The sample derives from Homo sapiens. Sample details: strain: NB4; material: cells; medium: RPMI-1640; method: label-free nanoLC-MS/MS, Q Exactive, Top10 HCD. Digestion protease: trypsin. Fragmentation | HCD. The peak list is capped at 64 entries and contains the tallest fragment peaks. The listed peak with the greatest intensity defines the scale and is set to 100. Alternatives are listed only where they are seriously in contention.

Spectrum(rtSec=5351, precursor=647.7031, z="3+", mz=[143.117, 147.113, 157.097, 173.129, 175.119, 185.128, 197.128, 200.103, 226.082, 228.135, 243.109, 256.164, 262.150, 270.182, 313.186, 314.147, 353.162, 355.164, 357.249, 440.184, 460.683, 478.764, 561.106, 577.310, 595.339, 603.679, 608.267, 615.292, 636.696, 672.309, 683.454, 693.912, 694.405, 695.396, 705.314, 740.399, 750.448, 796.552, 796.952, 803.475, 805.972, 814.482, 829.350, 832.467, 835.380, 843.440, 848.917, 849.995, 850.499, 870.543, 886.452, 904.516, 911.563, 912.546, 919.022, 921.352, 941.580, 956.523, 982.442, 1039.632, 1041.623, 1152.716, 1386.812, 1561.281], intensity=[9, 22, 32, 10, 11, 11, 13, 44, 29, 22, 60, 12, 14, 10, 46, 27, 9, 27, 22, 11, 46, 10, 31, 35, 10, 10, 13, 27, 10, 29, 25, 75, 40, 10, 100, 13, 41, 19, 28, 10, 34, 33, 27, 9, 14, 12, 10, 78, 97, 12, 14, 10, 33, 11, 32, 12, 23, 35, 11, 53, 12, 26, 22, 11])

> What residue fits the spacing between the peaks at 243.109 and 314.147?
A residue mass of 71.037, that of alanine (A), matches the observed gap of 71.038.

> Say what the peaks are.
147.11 [y1] | 226.08 [b2-NH3] | 243.11 [b2] | 313.19 [AQI internal] | 314.15 [b3] | 357.25 [y3] | 683.45 [y6] | 693.91 [y12^2] | 750.45 [y13^2] | 796.55 [y7] | 805.97 [y14-NH3^2] | 814.48 [y14^2] | 850.00 [y15^2] | 850.50 [y15^2+i] | 911.56 [y8] | 1039.63 [y9] | 1152.72 [y10] | 1386.81 [y12]

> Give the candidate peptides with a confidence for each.
- NQAQISFIQDIGRLPLK	firm

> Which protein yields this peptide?
Cell cycle checkpoint protein RAD17 (RAD17, O75943), residues 574 to 590.

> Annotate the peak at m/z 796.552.
Peak at m/z 796.552, assigned y7: the last 7 residues (IGRLPLK), charge 1+.

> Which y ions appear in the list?
y1, y3, y6, y7, y8, y9, y10, y12, y13, y14 and y15.

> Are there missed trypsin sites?
1 left uncut: after R13.